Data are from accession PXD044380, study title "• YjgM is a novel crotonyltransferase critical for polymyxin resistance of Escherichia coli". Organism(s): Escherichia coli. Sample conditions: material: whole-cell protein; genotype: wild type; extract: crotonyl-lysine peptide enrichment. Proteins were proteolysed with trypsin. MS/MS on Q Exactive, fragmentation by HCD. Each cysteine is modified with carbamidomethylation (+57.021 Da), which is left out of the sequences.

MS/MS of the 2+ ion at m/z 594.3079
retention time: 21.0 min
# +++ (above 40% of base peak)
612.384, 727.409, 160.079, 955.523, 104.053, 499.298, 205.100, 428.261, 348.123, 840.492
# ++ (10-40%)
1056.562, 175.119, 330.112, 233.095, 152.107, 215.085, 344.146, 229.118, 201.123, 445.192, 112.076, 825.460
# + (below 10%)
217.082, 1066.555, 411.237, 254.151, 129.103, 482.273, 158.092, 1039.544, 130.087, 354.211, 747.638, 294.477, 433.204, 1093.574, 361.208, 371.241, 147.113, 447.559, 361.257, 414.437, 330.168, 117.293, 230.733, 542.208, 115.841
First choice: MTDLDLAGK(+68.03)R (99%)
Modified residues: crotonylation on K9
Mass error: -0.3 ppm
Intensity explained: 82%
From protein: Phosphoglycerate kinase (pgk, Q8XD03)
Protein positions: 6-15
Taxon: Escherichia coli
Order not fixed by the main ion series: none
Peak identities: 175.119 = y1, 371.241 = y2, 428.261 = y3, 499.298 = y4, 612.384 = y5, 727.409 = y6, 840.492 = y7, 955.523 = y8, 1056.562 = y9, 233.095 = b2, 348.123 = b3, 158.092 = y1-NH3, 354.211 = y2-NH3, 411.237 = y3-NH3, 482.273 = y4-NH3, 1039.544 = y9-NH3, 215.085 = b2-H2O, 330.112 = b3-H2O, 205.100 = a2, 201.123 = internal-DL-CO, 217.082 = internal-TD, 229.118 = internal-DL, 254.151 = internal-GK(+68.03), 330.168 = internal-TDL, 344.146 = internal-DLD, 445.192 = internal-TDLD, 104.053 = imm. M